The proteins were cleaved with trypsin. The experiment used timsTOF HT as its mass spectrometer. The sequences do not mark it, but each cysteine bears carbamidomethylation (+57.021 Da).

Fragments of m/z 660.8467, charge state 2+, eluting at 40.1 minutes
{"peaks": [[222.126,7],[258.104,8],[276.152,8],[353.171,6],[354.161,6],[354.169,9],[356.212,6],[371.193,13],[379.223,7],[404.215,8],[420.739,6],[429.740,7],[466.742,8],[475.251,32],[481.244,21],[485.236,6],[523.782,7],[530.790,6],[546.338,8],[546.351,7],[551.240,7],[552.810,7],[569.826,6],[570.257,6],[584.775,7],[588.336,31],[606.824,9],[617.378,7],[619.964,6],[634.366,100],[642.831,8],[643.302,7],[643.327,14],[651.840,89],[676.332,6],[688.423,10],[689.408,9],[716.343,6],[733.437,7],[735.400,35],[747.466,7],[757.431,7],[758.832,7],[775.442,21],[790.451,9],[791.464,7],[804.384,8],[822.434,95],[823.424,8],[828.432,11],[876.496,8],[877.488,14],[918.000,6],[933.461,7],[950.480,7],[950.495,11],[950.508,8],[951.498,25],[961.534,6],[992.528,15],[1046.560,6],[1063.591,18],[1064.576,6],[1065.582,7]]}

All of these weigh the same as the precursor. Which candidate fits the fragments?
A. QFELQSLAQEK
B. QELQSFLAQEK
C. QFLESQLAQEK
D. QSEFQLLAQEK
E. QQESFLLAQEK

Choice B, QELQSFLAQEK. Matching the b and y ions to the spectrum gives 4 for A, 10 for B, 5 for C, 4 for D and 5 for E.

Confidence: 99%
Explained peaks: 258.104 b2 | 276.152 y2 | 354.169 b3-NH3 | 371.193 b3 | 404.215 y3 | 466.742 y8-H2O^2 | 475.251 y4 | 481.244 b4-H2O | 523.782 y9-NH3^2 | 588.336 y5 | 651.840 precursor-H2O^2 | 735.400 y6 | 822.434 y7 | 828.432 b7-H2O | 933.461 y8-NH3 | 950.495 y8 | 1046.560 y9-NH3 | 1063.591 y9